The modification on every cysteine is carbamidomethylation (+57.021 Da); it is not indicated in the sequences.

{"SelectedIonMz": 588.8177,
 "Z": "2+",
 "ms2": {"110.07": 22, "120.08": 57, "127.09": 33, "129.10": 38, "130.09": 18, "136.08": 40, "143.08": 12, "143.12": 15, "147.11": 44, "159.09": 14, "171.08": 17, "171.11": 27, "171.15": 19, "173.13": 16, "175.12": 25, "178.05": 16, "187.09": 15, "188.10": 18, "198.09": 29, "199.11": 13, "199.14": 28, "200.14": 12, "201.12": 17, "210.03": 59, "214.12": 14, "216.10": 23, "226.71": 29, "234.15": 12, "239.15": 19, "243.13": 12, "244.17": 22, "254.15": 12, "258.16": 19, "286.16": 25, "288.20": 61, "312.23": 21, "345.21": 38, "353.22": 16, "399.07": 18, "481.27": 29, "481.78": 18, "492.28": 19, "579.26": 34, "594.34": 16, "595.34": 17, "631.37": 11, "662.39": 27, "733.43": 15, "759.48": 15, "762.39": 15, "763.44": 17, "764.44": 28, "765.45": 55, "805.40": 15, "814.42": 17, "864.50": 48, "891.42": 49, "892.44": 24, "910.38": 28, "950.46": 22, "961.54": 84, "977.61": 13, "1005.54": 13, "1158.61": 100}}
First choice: QSPTTGLFPTK
Confidence: 0.99
Formula: C53H85N13O17; Precursor mass error: +1.9 ppm; Bonds covered: 7 of 10; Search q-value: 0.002; Taxon: Homo sapiens; Precursor neutral mass: 1175.621 Da; Termini: one end was not made by the enzyme; Order not shown by the fragments: Q1-S2, G6-L7, P9-T10
Labelled peaks: 961.54 y9 | 120.08 immonium F | 864.50 y8 | 147.11 y1 | 345.21 y3 | 129.10 y1-H2O | 481.27 y9^2+ | 198.09 b2-H2O | 662.39 y6 | 216.10 b2 | 492.28 y4 | 130.09 y1-NH3 | 188.10 a2 | 763.44 y7 | 814.42 b8-H2O

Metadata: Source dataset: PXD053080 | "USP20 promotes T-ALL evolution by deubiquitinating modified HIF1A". The analysed material came from Homo sapiens. The sample: material: cell lysate immunoprecipitate; genotype: USP20-Flag overexpression; treatment: control IgG pull-down. Digest: trypsin. The instrument was Orbitrap Exploris 480. Peaks come from MaxQuant's processed lists, in which most multiply charged fragments are given as 1+.